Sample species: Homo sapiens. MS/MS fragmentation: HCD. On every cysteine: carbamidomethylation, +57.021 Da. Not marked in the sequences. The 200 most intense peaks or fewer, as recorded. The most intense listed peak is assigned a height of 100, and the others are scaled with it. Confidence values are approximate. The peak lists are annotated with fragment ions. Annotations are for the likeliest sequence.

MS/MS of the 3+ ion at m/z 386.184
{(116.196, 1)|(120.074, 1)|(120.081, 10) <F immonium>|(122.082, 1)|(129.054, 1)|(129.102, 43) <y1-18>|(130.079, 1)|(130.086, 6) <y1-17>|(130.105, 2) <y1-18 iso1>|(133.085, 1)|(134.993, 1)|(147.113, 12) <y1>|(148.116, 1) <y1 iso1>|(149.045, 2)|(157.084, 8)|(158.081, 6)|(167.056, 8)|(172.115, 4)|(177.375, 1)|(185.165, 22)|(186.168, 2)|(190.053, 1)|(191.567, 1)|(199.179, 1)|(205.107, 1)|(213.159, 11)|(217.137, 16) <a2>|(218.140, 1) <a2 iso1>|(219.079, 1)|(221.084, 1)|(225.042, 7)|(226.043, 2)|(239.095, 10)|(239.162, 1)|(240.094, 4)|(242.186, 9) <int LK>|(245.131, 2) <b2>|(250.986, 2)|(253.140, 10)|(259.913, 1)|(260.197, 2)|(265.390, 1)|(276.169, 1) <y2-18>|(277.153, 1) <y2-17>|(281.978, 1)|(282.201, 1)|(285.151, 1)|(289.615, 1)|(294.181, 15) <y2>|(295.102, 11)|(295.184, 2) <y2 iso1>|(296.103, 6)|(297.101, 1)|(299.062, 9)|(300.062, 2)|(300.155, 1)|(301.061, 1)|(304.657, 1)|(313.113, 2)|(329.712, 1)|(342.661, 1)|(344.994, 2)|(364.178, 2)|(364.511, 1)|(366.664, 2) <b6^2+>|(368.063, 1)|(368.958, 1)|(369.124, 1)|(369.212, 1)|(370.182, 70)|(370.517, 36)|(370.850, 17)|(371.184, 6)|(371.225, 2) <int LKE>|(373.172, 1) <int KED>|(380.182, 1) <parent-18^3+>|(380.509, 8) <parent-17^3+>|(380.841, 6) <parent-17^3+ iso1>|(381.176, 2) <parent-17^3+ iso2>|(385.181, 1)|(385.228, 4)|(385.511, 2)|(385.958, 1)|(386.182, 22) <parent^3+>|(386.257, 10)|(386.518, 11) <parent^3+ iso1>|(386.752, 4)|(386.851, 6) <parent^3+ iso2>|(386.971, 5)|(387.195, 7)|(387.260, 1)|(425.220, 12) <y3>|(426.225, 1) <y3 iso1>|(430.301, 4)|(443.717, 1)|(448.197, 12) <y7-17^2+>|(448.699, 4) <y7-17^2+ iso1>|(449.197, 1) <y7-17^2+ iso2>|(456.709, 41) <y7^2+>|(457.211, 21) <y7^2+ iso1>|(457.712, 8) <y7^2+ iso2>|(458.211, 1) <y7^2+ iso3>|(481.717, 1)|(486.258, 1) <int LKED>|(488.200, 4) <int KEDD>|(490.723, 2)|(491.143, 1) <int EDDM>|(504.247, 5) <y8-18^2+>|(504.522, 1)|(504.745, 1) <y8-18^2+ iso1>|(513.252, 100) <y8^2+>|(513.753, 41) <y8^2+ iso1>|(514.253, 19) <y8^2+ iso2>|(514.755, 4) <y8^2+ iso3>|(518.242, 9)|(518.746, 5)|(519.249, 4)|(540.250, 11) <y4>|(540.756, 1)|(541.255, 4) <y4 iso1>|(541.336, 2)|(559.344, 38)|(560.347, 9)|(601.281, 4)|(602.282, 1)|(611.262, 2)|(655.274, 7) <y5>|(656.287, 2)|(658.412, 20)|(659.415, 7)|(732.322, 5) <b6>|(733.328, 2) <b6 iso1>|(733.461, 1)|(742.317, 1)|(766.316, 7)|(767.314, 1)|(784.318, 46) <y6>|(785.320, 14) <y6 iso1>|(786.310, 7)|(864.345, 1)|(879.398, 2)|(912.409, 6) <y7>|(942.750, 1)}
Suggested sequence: MLKEDDMFK
Confidence: firm, 99%
Modified residues: none | Chemical formula: C50H81N11O16S2 | Monoisotopic mass: 1155.5304 Da | Explained intensity: 55% | Bonds covered: 8 of 8 | From protein: Liprin-beta-1 (PPFIBP1, Q86W92) | Protein's organism: Homo sapiens | Observed mass: 1155.530 Da | Residues the ladder does not order: none